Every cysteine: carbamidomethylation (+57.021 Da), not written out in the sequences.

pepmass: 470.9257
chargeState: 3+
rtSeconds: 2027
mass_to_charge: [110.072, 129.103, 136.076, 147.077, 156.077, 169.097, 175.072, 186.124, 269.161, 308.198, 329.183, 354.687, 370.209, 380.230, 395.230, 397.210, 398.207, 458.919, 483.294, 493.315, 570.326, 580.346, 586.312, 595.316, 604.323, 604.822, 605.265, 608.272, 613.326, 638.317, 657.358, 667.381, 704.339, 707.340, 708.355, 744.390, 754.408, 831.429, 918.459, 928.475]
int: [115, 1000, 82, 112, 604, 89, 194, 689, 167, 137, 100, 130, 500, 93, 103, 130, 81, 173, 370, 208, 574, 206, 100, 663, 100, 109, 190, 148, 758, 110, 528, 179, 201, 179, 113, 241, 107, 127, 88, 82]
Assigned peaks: y1+ +H 156.077; y2+ +L 269.161; y3+ +T 370.209; y4+ +I 483.294; y5+ +S 570.326; y6+ +S 657.358; y6++ 329.183; y7+ +S 744.390; y8+ +S 831.429; y9+ +S 918.459; y12++ +PPL 613.326; b2+ +GK 186.124; b4+ +PP 380.230; b5+ +L 493.315; b6+ +S 580.346; b7+ +S 667.381; b8+ +S 754.408; b10+ +SS 928.475; y12-H2O++ 604.323; b2-NH3+ 169.097; int. SS-CO 147.077; int. SS 175.072; int. PPL 308.198; int. PPLS 395.230; Imm-H 110.072; y12-H2O++ isotope 604.822
Candidate: GKPPLSSSSSITLH (firm, 99%)
PTMs: none; Theoretical neutral mass: 1409.7514 Da; Precursor mass error: +2.7 ppm; Bonds covered: 11 of 13; Neutral mass: 1409.755 Da; Order not fixed by the main ion series: G1-K2

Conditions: Sampled organism(s): Homo sapiens. Fragmentation | HCD.